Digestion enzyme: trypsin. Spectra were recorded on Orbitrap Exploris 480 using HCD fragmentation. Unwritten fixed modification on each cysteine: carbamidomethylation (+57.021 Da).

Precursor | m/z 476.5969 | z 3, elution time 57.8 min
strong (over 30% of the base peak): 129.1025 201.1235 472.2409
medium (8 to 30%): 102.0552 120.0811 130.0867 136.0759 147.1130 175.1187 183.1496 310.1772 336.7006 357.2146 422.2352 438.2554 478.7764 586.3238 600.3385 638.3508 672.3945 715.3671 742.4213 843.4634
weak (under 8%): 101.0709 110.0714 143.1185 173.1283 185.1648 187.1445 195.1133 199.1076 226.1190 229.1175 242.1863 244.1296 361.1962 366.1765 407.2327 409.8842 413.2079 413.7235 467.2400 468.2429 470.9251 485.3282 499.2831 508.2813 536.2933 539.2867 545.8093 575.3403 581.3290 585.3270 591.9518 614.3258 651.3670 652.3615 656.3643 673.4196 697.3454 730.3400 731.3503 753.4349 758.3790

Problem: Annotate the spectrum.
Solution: y1 = 147.1130, y2 = 310.1772, y4 = 586.3238, y5 = 715.3671, y6 = 843.4634, y6++ = 422.2352, y7++ = 478.7764, y8++ = 536.2933, y9++ = 600.3385, y10+++ = 438.2554, b2 = 229.1175, b3 = 357.2146, b4 = 472.2409, b5 = 585.3270, y1-H2O = 129.1025, y1-NH3 = 130.0867, y6-NH3++ = 413.7235, a2 = 201.1235, precursor-NH3+++ = 470.9251, internal LK = 242.1863, internal KD = 244.1296, E immonium = 102.0552, Y immonium = 136.0759

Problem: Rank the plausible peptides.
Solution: DLKDIKELYYK (prob. 0.99)